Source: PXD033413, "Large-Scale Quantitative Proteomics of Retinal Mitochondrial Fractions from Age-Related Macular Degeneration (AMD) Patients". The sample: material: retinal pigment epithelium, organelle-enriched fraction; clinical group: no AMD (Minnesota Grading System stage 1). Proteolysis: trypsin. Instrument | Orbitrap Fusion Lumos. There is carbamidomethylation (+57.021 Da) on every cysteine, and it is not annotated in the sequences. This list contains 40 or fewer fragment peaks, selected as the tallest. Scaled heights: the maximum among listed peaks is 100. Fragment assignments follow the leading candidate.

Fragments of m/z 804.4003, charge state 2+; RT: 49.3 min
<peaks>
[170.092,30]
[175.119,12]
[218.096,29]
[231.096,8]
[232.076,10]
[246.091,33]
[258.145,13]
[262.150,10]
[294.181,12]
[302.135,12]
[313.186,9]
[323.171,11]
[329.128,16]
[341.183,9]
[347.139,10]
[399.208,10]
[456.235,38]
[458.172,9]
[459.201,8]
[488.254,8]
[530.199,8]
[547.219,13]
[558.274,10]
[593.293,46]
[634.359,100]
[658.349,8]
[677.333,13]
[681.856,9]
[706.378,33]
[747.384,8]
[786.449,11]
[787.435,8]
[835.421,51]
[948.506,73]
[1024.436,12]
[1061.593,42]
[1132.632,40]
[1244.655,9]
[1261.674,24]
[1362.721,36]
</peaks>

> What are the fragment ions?
y8: 948.506
y7: 835.421
y5: 593.293
y9: 1061.593
y10: 1132.632
y4: 456.235
y12: 1362.721
y6: 706.378
b2: 246.091
a2: 218.096
y11: 1261.674
b3-H2O: 329.128
b5: 547.219
y1: 175.119
int(TEA): 302.135
y3: 399.208
y2: 262.150
b3: 347.139
b4-H2O: 458.172
y12++: 681.856
y11-NH3: 1244.655
b5-NH3: 530.199
y13++: 747.384

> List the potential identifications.
NMTEALLELHGHSR
Conf.: 0.99

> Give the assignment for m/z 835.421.
The signal at m/z 835.421 is annotated y7: the last 7 residues (ELHGHSR), charge 1+.

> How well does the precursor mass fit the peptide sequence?
Calculated m/z 804.4016 implies an error of -1.6 ppm.